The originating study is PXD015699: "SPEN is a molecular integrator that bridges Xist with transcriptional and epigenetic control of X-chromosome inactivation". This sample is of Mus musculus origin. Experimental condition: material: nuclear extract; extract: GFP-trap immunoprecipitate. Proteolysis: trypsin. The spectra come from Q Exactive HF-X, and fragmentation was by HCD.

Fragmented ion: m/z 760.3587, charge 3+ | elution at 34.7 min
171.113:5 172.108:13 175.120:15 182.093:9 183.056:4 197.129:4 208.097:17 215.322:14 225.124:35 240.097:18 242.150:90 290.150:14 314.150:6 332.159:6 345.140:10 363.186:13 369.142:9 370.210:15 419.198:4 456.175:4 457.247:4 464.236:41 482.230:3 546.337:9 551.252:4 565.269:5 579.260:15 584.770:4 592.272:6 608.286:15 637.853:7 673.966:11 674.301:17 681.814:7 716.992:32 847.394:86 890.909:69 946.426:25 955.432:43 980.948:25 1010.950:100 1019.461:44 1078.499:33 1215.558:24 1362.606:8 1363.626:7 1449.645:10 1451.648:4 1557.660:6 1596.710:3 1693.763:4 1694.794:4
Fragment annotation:
363.186 → y3 +SEK
464.236 → y4 +T
579.260 → y5 +D
1078.499 → y10
1215.558 → y11 +H
608.286 → y11++
1362.606 → y12 +F
681.814 → y12++
1449.645 → y13 +S
1596.710 → y14 +F
1693.763 → y15 +P
847.394 → y15++
890.909 → y16++ +S
955.432 → y17++ +E
1019.461 → y18++ +Q
242.150 → b2 +LQ
370.210 → b3 +Q
946.426 → y17-H2O++
1010.950 → y18-NH3++
225.124 → b2-NH3
482.230 → b4-NH3
592.272 → b10-H2O++
314.150 → SPF-H2O internal
332.159 → SPF internal
345.140 → QES internal
Proposed peptide: LQQESPFSFHGNKAEDTSEK
Estimated confidence: near certain, 99%
Formula: C98H147N27O36 | Backbone bonds with an ion: 12 of 19 | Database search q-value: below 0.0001 | Protein: Nuclear pore complex protein Nup50 (Nup50, Q9JIH2) | Protein positions: 230-249 | Protein's organism: Mus musculus